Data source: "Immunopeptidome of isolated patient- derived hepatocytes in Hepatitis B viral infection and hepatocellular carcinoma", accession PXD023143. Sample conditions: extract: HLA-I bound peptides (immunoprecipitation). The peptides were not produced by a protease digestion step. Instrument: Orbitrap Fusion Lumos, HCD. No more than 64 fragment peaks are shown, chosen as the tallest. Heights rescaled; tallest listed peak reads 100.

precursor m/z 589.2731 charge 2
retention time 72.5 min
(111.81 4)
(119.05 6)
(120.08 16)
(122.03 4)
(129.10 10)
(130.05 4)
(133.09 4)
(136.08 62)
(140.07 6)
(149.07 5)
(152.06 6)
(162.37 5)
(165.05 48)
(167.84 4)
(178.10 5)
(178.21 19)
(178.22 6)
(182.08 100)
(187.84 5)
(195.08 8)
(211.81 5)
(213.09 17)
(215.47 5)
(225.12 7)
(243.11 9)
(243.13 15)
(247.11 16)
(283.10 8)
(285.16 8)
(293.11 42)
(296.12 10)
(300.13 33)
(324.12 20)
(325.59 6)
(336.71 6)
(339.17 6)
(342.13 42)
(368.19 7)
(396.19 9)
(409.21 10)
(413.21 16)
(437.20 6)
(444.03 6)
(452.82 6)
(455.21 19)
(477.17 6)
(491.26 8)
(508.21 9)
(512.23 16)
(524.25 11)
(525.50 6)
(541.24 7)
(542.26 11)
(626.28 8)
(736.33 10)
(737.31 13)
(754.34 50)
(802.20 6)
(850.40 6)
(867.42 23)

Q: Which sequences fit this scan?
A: [Gln->pyro-Glu]-QTELGNQLEY (prob. 99%)

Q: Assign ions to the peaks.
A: y1 (182.08), b2 (213.09), b3 (342.13), b4 (455.21), b5 (512.23), b6 (626.28), b7 (754.34), b8 (867.42), y2-H2O (293.11), b2-H2O (195.08), b3-H2O (324.12), b4-H2O (437.20), b7-H2O (736.33), b7-NH3 (737.31), b8-NH3 (850.40), EL-H2O internal (225.12), NQ internal (243.11), EL internal (243.13), LGN internal (285.16), GNQ internal (300.13), LGNQ internal (413.21), imm. Y (136.08)